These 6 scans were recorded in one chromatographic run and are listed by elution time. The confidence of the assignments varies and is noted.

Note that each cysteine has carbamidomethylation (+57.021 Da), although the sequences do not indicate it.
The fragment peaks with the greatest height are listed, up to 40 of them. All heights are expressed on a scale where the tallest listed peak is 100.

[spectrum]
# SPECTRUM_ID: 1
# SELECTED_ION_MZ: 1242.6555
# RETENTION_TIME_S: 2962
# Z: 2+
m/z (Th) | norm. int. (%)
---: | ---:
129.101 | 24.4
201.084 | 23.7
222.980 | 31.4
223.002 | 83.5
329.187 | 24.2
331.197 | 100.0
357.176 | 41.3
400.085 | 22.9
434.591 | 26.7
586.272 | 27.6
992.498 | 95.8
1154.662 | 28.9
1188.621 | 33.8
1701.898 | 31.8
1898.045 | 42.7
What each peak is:
- y3, 331.197
- y9, 992.498
- y18, 1898.045
- b4, 357.176
- y11, 1188.621
- y16, 1701.898
- b6, 586.272
- y1-H2O, 129.101
- b2, 201.084
Best match: AEGVTQPVSLANKPVPTQSTFPSK isolated at M+1 (90%)
Mods: none
Elemental formula: C110H179N29O36
Monoisotopic mass: 2482.3068 Da
Taxon: Mus musculus

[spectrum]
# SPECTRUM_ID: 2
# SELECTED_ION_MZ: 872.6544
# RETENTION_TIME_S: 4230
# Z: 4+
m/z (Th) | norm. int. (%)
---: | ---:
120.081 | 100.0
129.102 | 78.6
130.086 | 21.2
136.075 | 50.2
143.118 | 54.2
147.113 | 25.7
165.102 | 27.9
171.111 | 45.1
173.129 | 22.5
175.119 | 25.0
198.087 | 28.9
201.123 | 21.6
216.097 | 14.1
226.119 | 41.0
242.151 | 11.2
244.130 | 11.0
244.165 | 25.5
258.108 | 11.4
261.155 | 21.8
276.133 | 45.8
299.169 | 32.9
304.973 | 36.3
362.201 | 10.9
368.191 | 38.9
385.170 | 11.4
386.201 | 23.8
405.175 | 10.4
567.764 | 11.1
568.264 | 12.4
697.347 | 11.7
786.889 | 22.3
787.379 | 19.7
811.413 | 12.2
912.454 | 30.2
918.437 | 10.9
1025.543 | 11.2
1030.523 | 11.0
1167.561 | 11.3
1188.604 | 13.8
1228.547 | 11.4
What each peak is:
- imm. F, 120.081
- y1-H2O, 129.102
- a2, 143.118
- imm. Y, 136.075
- internal FQ, 276.133
- b2, 171.111
- b4-H2O, 368.191
- b3, 299.169
- internal QS-H2O, 198.087
- y1, 147.113
- b4, 386.201
- internal SI-CO, 173.129
- y2, 261.155
- internal SI, 201.123
- y1-NH3, 130.086
- internal QS, 216.097
- y6, 697.347
- b21++, 1228.547
- internal QE, 258.108
- y10, 1167.561
- internal LQ, 242.151
- y2-NH3, 244.130
- y9, 1030.523
- y3, 362.201
- internal FQE, 405.175
Best match: GLQSIFQEQGM(ox)TESVHTWQDHGYLATYTNK isolated at M+2 (90%)
Mods: oxidation on M11
Elemental formula: C153H225N41O51S
Monoisotopic mass: 3484.5994 Da
Taxon: Mus musculus

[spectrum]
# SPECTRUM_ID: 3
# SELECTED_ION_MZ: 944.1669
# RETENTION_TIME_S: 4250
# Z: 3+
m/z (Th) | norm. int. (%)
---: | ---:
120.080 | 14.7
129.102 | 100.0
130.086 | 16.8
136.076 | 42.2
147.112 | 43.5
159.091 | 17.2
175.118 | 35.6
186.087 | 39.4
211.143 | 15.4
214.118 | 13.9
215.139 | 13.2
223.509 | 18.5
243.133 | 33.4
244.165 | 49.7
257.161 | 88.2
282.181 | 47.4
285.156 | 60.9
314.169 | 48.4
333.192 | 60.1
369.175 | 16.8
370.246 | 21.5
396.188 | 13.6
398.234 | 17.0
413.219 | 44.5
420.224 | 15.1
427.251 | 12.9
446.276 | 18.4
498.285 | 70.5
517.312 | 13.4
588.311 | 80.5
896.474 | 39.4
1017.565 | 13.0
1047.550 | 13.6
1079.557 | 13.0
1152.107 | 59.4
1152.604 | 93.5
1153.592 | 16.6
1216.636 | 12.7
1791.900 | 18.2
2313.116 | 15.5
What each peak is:
- y1-H2O, 129.102
- y21++ iso1, 1152.604
- a4, 257.161
- y5, 588.311
- b4, 285.156
- y2, 333.192
- y21++, 1152.107
- internal PIA, 282.181
- internal PIAM, 413.219
- y1, 147.112
- b3, 186.087
- y16++, 896.474
- a5, 370.246
- imm. W, 159.091
- b5, 398.234
- y1-NH3, 130.086
- y3, 420.224
- internal GGV, 214.118
- y22++, 1216.636
Best match: AGGVLEPIAMVPPRPDLAAEKEPASWK isolated at M+1 (90%)
Mods: none
Elemental formula: C128H205N33O37S
Monoisotopic mass: 2828.4895 Da
Taxon: Mus musculus

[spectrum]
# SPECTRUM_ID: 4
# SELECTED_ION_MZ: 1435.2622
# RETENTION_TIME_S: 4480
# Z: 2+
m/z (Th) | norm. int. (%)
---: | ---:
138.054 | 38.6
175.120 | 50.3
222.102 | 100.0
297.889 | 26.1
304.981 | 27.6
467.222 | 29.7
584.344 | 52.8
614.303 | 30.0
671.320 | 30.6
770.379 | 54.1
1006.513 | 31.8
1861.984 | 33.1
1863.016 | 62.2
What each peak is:
- b7, 770.379
- y5, 584.344
- y1, 175.120
- y19, 1861.984
- b9, 1006.513
- b6, 671.320
- b5, 614.303
- b4, 467.222
Best match: DLTHFGVVHGPSAQLLSAAPEGVPLAQR isolated at M+2 (90%)
Mods: none
Elemental formula: C128H203N37O38
Monoisotopic mass: 2866.5090 Da
Taxon: Mus musculus

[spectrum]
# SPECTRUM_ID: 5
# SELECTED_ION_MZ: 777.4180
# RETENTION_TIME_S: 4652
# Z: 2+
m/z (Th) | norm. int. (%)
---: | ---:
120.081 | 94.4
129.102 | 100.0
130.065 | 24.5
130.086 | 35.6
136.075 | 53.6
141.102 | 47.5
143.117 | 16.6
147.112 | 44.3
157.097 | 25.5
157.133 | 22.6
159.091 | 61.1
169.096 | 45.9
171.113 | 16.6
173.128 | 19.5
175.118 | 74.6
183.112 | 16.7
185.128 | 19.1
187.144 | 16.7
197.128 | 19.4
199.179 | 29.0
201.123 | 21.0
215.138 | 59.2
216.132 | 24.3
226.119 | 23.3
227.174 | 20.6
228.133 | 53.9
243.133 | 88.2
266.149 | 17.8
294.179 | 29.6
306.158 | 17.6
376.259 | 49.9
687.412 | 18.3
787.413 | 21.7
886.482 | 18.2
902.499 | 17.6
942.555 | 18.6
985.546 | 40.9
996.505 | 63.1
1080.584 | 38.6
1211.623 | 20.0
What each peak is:
- y1-H2O, 129.102
- imm. F, 120.081
- b2, 243.133
- y8, 996.505
- a2, 215.138
- y1, 147.112
- y1-NH3, 130.086
- y2, 294.179
- y10, 1211.623
- b8, 886.482
Best match: LEVSKDTLLEMFK isolated at M+1 (99%)
Mods: none
Elemental formula: C70H117N15O22S
Monoisotopic mass: 1551.8218 Da
Taxon: Mus musculus

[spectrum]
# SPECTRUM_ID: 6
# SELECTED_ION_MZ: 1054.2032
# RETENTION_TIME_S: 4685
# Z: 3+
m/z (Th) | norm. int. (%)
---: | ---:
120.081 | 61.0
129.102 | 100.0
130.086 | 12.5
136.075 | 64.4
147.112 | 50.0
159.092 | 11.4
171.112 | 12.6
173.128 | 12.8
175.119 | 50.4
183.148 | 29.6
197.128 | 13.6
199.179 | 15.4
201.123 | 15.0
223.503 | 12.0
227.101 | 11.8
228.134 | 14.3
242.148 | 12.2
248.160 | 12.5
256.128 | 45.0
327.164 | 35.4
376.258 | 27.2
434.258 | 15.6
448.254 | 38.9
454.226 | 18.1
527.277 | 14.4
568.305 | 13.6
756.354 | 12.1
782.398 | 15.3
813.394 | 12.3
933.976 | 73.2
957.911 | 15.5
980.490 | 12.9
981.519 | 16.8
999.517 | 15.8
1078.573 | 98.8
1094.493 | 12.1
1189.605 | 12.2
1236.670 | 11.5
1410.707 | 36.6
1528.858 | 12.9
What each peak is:
- y1-H2O, 129.102
- y10, 1078.573
- imm. Y, 136.075
- y1, 147.112
- internal PSA, 256.128
- internal PSAA, 327.164
- internal PLNE, 454.226
- y9, 981.519
- y4, 434.258
- internal PSAAVT, 527.277
- y1-NH3, 130.086
- y2, 248.160
- y11-NH3, 1189.605
- internal AAV, 242.148
- b8-H2O, 756.354
Best match: SNTPTSSVPSAAVTPLNESLQPLGDYVSVTK isolated at M+1 (60%)

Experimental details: Biological source: Mus musculus. Conditions of this sample: material: male germ cells; fraction: fraction 4. The proteins were cleaved with trypsin. Measured on Q Exactive HF (HCD).